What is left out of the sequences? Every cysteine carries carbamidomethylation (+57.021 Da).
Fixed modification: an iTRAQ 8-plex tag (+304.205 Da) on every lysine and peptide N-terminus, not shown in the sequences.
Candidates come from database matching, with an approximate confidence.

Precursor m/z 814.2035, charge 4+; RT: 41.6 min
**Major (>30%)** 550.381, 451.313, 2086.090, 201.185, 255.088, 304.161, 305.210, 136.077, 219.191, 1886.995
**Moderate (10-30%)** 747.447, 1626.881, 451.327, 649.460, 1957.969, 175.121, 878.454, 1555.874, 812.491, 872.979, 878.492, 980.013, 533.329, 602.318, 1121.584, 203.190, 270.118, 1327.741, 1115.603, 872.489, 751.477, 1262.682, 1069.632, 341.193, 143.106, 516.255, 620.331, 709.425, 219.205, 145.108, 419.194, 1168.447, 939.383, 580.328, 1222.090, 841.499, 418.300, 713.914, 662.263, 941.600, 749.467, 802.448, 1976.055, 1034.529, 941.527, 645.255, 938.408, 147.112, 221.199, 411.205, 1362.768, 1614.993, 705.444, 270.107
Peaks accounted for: 451.313 y(1) +K | 550.381 y(2) +V | 649.460 y(3) +V | 1069.632 y(7) | 580.328 b(2) +FQ | 1327.741 b(6) | 713.914 b(7)^2+ +V | 1555.874 b(8) +E | 1626.881 b(9) +A | 1886.995 b(11) +EM | 2086.090 b(13) +AQ | 1121.584 b(15)^2+ +VG | 1034.529 b(13)-H2O^2+ | 136.077 imm. Y
Sequence: FQEEGKVEAEMAQVGAEYVVK, very high, 99%
PTMs: only the fixed ones | Elemental formula: C124[13C]21H233N34[15N]3O44S | Precursor error: +11.7 ppm | Explained intensity: 35% | Cleavages seen: 12 of 20 | Protein match: soluble epoxide hydrolase (Ahy_A06g027358, A0A445CNF8) | Precursor neutral mass: 3252.785 Da | Order taken from the database: F1-Q2, E3-K6, E10-M11, A12-Q13, A16-Y18

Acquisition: The biological source of the sample is Arachis hypogaea. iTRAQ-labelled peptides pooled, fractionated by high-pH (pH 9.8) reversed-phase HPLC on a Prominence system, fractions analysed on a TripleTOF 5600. Sample conditions: run type: fraction series; material: shell; extract: high-pH reversed-phase peptide fraction; itraq channels: mixed treatment conditions. The digest was prepared with trypsin. Recorded on TripleTOF 5600.